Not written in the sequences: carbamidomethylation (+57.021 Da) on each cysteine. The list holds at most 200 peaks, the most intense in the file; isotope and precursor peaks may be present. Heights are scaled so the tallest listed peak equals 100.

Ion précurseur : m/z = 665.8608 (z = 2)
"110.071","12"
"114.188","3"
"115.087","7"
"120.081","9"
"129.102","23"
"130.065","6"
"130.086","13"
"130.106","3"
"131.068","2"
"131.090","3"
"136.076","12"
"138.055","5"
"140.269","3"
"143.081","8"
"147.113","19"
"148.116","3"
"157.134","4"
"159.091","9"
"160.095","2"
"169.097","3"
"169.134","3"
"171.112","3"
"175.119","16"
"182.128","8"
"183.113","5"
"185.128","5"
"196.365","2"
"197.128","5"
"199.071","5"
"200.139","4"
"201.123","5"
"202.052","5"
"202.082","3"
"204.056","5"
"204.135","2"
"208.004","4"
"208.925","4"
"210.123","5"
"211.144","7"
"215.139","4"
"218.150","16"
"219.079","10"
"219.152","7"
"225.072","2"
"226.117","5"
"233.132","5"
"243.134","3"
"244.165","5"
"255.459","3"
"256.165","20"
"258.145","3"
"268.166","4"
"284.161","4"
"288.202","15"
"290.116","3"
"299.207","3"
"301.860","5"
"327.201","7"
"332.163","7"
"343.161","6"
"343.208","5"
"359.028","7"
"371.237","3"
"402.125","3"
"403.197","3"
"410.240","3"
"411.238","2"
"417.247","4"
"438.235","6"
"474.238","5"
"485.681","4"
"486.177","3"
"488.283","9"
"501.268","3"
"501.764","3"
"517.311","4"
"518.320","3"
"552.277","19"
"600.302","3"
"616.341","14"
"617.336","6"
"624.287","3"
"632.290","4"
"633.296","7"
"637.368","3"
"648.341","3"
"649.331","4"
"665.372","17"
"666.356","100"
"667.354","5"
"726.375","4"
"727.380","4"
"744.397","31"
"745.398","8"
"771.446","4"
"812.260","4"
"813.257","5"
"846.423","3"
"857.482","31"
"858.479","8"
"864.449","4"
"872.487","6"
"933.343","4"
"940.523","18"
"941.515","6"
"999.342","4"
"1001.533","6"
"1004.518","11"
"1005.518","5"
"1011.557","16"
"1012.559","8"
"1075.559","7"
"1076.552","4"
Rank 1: AALAM[Oxidation]IQQAELR
Reliability: confident, 99%
Molecular formula: C56H99N17O18S; Calculated monoisotopic mass: 1329.7075 Da; Matched intensity: 32%; Bonds covered: 10 of 11; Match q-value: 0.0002; Precursor neutral mass: 1329.707 Da; Residues whose order the peaks leave open: none
Explained peaks: 175.119 = y1 | 288.202 = y2 | 417.247 = y3 | 488.283 = y4 | 616.341 = y5 | 744.397 = y6 | 857.482 = y7 | 1004.518 = y8 | 1075.559 = y9 | 143.081 = b2 | 256.165 = b3 | 327.201 = b4 | 474.238 = b5 | 727.380 = y6-NH3 | 940.523 = y8-CH4SO | 1011.557 = y9-CH4SO | 410.240 = b5-CH4SO | 115.087 = a2 | 299.207 = a4 | 332.163 = int. LAM[Oxidation] | 745.398 = y6 M+1 | 858.479 = y7 M+1 | 1005.518 = y8 M+1 | 1012.559 = y9-CH4SO M+1

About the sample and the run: Peptides were produced with trypsin as the protease. Instrument: Q Exactive (fragmentation by HCD).